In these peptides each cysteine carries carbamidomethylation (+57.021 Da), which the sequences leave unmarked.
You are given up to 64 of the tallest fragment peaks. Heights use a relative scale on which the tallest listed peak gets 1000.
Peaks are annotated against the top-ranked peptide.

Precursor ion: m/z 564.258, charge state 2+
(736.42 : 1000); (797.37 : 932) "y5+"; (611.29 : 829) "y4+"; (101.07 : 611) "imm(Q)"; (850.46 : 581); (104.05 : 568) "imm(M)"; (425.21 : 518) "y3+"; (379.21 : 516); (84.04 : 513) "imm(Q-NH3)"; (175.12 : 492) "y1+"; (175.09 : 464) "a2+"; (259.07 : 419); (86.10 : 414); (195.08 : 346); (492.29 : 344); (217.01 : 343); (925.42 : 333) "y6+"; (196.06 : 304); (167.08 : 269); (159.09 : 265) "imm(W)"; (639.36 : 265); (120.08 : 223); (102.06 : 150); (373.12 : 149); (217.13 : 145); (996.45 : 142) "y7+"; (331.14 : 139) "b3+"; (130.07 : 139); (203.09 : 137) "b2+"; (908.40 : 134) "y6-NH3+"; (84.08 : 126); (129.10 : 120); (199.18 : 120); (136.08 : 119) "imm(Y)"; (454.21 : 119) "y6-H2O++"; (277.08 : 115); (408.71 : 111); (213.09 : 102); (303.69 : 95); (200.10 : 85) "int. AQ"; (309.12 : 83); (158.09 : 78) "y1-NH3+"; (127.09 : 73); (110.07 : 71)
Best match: MAQWWSYR (confident)
PTMs: none
Molecular formula: C53H70N14O12S
Calculated monoisotopic mass: 1126.5018 Da
Matched intensity: 49%
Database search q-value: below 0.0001
From protein: DNA gyrase subunit A (gyrA, A0A0D6A8N6)
Species: Streptococcus mutans
Precursor neutral mass: 1126.501 Da
Stretches of unproven order: S6-Y7
Likely co-fragmented peptide: EM[Oxidation]NPFLGFR [z=2] - b2+ 277.08, y3+ 379.21, y4+ 492.29, y5+ 639.36, y6+ 736.42, y7+ 850.46

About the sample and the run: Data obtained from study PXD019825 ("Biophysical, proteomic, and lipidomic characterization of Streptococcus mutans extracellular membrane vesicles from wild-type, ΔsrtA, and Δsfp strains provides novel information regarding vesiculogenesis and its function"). The sample was obtained from Streptococcus mutans serotype C. Recorded for this sample: material: cytoplasmic membrane; medium: Terleckyj defined medium; genotype: sfp deletion. The digest was prepared with trypsin. Source instrument: Q Exactive HF.